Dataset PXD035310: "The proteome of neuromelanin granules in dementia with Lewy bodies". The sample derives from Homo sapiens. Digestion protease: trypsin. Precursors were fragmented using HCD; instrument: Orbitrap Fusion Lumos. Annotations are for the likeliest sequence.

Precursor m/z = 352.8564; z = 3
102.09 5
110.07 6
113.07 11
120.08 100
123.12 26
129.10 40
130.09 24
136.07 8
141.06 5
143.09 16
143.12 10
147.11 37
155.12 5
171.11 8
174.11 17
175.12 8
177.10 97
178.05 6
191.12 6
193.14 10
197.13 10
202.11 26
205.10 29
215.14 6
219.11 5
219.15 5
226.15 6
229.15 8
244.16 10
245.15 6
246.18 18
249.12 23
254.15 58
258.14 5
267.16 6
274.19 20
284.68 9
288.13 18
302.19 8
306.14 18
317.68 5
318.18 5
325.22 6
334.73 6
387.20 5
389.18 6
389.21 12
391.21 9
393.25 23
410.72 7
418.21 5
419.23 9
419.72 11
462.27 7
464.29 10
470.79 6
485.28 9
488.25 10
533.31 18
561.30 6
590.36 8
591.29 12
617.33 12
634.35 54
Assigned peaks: 147.11 -> y1; 246.18 -> y2; 393.25 -> y3; 197.13 -> y3++; 464.29 -> y4; 171.11 -> b1; 129.10 -> y1-H2O; 130.09 -> y1-NH3; 533.31 -> y5-H2O; 267.16 -> y5-H2O++; 143.12 -> a1; 288.13 -> SAF-H2O internal; 306.14 -> SAF internal; 318.18 -> AFV internal; 120.08 -> Imm-F
Candidate: [Carbamidomethyl]-LGFMSAFVK
Confidence in the match: 55%
Could also be: LGFM[Carbamidomethyl]SAFVK, probability 15%
Neutral mass: 1055.547 Da